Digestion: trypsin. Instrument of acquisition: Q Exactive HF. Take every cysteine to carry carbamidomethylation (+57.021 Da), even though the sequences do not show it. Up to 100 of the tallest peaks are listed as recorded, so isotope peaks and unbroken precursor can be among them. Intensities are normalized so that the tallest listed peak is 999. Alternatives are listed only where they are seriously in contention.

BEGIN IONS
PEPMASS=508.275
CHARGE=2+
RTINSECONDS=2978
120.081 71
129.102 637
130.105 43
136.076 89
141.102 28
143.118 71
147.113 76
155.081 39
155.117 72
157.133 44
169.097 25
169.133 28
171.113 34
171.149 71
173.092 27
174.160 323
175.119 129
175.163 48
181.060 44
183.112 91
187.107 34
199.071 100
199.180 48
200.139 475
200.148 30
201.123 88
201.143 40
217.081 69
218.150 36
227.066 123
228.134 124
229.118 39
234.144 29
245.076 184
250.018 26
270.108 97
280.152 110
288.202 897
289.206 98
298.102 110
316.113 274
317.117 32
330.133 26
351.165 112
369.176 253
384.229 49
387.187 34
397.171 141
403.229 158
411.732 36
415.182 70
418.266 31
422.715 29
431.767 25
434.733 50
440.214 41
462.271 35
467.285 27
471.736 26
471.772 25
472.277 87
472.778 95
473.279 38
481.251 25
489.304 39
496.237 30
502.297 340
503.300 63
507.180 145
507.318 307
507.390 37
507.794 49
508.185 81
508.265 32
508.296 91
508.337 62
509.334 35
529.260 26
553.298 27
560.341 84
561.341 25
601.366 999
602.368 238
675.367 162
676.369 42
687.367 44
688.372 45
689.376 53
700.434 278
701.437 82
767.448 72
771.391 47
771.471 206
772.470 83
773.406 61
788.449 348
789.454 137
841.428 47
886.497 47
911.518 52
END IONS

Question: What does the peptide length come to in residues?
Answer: It has 9 residues.

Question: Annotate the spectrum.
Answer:
175.119: y1 +R
288.202: y2 +L
403.229: y3 +D
502.297: y4 +V
601.366: y5 +V
700.434: y6 +V
771.471: y7 +A
886.497: y8 +D
245.076: b2 +ED
316.113: b3 +A
415.182: b4 +V
841.428: b8
227.066: b2-H2O
298.102: b3-H2O
397.171: b4-H2O
496.237: b5-H2O
217.081: a2
387.187: a4
143.118: internal-AV-CO
171.113: internal-AV
201.123: internal-DL-CO
229.118: internal-DL
289.206: y2 isotope
317.117: b3 isotope
503.300: y4 isotope
602.368: y5 isotope
701.437: y6 isotope
772.470: y7 isotope

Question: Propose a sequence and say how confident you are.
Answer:
1. EDAVVVDLR (99%)

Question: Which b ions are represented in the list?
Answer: b2, b3, b4 and b8.

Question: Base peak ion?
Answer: The peak at m/z 601.366 is assigned to y5, which represents the last 5 residues (VVDLR), charge 1+.

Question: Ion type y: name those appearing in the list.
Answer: y1, y2, y3, y4, y5, y6, y7 and y8.